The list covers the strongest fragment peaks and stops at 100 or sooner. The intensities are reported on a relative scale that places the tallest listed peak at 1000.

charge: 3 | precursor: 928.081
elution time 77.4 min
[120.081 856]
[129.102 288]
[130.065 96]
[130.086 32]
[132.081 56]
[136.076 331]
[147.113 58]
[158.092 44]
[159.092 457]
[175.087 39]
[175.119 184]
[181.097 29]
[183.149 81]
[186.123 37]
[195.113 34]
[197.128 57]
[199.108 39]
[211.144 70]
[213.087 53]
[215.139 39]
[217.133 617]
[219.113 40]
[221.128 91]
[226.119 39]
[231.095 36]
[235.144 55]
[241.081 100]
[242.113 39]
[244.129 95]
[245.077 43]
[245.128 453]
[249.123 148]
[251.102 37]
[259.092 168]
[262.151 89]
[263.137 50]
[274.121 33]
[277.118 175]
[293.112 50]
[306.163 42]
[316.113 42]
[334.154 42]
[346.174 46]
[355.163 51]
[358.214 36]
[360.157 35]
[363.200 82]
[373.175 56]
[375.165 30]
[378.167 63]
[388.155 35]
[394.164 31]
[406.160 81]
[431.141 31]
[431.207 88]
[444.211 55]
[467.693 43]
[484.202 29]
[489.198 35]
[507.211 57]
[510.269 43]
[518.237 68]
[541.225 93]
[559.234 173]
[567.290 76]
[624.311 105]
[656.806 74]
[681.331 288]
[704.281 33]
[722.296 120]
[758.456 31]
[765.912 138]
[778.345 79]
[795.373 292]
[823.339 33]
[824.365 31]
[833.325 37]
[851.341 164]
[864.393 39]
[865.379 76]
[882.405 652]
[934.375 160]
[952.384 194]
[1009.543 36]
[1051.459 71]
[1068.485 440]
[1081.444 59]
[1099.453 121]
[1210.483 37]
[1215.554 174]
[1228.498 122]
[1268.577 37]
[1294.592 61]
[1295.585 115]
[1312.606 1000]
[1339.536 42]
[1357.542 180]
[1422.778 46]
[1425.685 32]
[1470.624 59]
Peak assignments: 120.081 -> F immonium, 136.076 -> Y immonium, 158.092 -> y1-NH3, 159.092 -> W immonium, 175.119 -> y1, 183.149 -> int. IP-CO, 211.144 -> int. IP, 217.133 -> int. PF-CO, 221.128 -> int. TF-CO, 226.119 -> b2-H2O, 241.081 -> int. EE-H2O, 244.129 -> b2, 245.077 -> int. DE, 245.128 -> int. PF, 249.123 -> int. TF, 259.092 -> int. EE, 262.151 -> y2, 277.118 -> int. FE, 293.112 -> int. YE, 306.163 -> int. FW-CO, 316.113 -> int. DEA, 334.154 -> int. FW, 346.174 -> y3-NH3, 355.163 -> b3-H2O, 358.214 -> int. IPF, 360.157 -> int. ETF-H2O, 363.200 -> y3, 373.175 -> b3, 378.167 -> int. ETF, 406.160 -> int. FEE, 431.141 -> int. DEAD, 431.207 -> int. PFW, 444.211 -> b4, 467.693 -> b8-H2O²⁺, 507.211 -> int. ETFE, 510.269 -> y4, 518.237 -> int. PFWS, 541.225 -> b5-H2O, 559.234 -> b5, 567.290 -> y5, 624.311 -> y6, 656.806 -> y12²⁺, 681.331 -> y7, 704.281 -> b6-H2O, 722.296 -> b6, 778.345 -> y8-NH3, 795.373 -> y8, 833.325 -> b7-H2O, 851.341 -> b7, 864.393 -> y9-H2O, 865.379 -> y9-NH3, 882.405 -> y9, 934.375 -> b8-H2O, 952.384 -> b8, 1051.459 -> b17²⁺, 1068.485 -> y10, 1081.444 -> b9-H2O, 1099.453 -> b9, 1210.483 -> b10-H2O, 1215.554 -> y11, 1228.498 -> b10, 1294.592 -> y12-H2O, 1295.585 -> y12-NH3, 1312.606 -> y12, 1339.536 -> b11-H2O, 1357.542 -> b11, 1425.685 -> y13, 1470.624 -> b12
Proposed peptide: KDEADYETFEEIPFWSNGGGFTSR [confident, 99%]
Theoretical neutral mass: 2781.2195 Da
Intensity explained: 86%
Backbone bonds with an ion: 22 of 23
Observed mass: 2781.221 Da
Stretches of unproven order: K1-D2

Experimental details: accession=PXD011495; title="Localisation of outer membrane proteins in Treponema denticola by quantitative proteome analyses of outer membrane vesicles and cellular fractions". Sample from Treponema denticola ATCC 35405. Label-free proteomics of Treponema denticola outer membrane vesicles and cellular fractions to localise outer membrane proteins and lipoproteins. Whole cell samples are compared with other fractions across replicates. The sample: strain: ATCC 35405. Protein cleavage by trypsin. Instrument of acquisition: Q Exactive.